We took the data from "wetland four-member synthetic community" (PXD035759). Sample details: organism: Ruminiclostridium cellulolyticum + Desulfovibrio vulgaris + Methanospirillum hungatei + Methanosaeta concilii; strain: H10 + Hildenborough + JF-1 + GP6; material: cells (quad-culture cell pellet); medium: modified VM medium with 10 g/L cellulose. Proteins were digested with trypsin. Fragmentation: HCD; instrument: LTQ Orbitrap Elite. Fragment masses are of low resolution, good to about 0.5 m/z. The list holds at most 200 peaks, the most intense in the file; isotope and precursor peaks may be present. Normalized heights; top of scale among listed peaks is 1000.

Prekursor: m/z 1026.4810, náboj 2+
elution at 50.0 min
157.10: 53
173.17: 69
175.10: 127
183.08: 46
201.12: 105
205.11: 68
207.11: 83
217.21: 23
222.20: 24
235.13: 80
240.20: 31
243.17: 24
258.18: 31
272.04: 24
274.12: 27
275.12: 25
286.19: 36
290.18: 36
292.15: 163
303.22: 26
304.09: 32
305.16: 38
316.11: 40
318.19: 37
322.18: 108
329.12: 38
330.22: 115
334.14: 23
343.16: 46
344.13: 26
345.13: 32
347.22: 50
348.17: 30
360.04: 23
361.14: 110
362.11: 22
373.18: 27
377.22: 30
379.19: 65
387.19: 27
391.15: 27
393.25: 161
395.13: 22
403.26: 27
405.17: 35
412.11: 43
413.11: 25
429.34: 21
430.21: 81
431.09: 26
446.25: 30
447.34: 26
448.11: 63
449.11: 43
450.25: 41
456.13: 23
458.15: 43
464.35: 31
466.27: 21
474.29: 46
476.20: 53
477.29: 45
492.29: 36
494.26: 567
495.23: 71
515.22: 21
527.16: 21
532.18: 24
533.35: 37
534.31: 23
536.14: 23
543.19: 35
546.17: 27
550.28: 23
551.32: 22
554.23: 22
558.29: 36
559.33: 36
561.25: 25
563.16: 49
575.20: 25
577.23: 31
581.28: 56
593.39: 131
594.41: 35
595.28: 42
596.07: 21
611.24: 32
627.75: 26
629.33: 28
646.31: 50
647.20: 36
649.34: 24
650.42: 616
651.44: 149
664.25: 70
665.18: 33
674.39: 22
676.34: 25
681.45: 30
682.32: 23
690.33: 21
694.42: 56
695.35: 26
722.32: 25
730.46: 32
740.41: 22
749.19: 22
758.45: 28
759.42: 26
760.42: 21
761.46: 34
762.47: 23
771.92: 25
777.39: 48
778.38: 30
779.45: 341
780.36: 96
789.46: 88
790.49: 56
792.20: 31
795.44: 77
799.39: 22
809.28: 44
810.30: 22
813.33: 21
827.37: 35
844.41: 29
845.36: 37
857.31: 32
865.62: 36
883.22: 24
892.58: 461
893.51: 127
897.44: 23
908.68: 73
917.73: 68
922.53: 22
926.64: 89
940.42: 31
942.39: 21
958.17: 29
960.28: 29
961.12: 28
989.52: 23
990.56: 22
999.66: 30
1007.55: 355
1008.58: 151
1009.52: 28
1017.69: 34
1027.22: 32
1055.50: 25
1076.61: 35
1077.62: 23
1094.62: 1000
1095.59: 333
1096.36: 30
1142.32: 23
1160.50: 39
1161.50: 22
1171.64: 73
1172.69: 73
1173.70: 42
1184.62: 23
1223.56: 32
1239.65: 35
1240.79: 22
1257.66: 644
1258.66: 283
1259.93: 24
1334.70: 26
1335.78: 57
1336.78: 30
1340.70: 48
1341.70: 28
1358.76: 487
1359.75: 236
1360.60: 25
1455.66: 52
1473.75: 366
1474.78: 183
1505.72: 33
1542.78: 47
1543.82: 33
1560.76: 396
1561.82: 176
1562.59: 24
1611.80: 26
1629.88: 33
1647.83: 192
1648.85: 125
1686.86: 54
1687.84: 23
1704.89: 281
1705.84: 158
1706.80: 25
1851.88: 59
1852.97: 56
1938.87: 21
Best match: ISFGSSDTYSDLEGVTAFR
Chance of being right: 99%
PTMs: none | Calculated mass: 2050.9484 Da | Matched intensity: 66% | Bonds covered: 18 of 18 | Protein: Pyrrolo-quinoline quinone (Ccel_2463, B8I627) | Precursor neutral mass: 2050.947 Da | Order taken from the database: none
Marked peaks: y1 175.10 | y2 322.18 | y3 393.25 | y4 494.26 | y5 593.39 | y6 650.42 | y7 779.45 | y8 892.58 | y9 1007.55 | y10 1094.62 | y11 1257.66 | y12 1358.76 | y13 1473.75 | y14 1560.76 | y15 1647.83 | y16 1704.89 | y17 1851.88 | y17^2 926.64 | y18 1938.87 | b2 201.12 | b4 405.17 | b5 492.29 | b7 694.42 | b8 795.44 | b11 1160.50 | y7-H2O 761.46 | y9-H2O 989.52 | y10-H2O 1076.61 | y11-H2O 1239.65 | y12-H2O 1340.70 | y14-H2O 1542.78 | b2-H2O 183.08 | b3-H2O 330.22 | b4-H2O 387.19 | b5-H2O 474.29 | b6-H2O 561.25 | b7-H2O 676.34 | b8-H2O 777.39 | b9-H2O 940.42 | a2 173.17 | a4 377.22 | a5 464.35 | y4+i 495.23 | y5+i 594.41 | y6+i 651.44 | b7+i 695.35 | b8-H2O+i 778.38 | y7+i 780.36 | y8+i 893.51 | y9+i 1008.58 | y10+i 1095.59 | b11+i 1161.50 | y11-H2O+i 1240.79 | y11+i 1258.66 | y12+i 1359.75 | y13+i 1474.78 | y14+i 1561.82 | y15+i 1648.85 | y16+i 1705.84 | y17+i 1852.97